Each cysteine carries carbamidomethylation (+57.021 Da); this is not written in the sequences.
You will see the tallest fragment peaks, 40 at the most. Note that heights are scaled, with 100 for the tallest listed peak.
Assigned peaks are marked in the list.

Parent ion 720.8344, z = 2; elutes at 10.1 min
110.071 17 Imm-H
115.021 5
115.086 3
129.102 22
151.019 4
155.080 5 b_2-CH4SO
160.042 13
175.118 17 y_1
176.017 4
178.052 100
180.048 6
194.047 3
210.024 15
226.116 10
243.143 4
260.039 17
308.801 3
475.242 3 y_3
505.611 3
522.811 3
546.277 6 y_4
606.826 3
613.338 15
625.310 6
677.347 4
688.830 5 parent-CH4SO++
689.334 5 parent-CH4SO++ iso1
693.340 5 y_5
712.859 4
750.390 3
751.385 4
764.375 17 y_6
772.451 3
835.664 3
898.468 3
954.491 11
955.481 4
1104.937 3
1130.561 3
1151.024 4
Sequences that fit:
1. M[Oxidation]AESNKAFAHYR	0.90
Formula: C62H93N19O19S
Theoretical neutral mass: 1439.6616 Da
Mass error: -5.1 ppm
Intensity explained: 22%
Cleavages seen: 5 of 11
Species: Streptomyces coelicolor
Order taken from the database: M1-K6, H10-Y11

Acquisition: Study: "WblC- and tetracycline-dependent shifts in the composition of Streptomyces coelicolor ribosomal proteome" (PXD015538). Organism(s): Streptomyces coelicolor A3(2). Sample conditions: strain: A3(2); material: 70S ribosome fraction; genotype: wild type; treatment: untreated. Peptides were produced with trypsin as the protease. The instrument was Q Exactive, and the fragmentation method was HCD.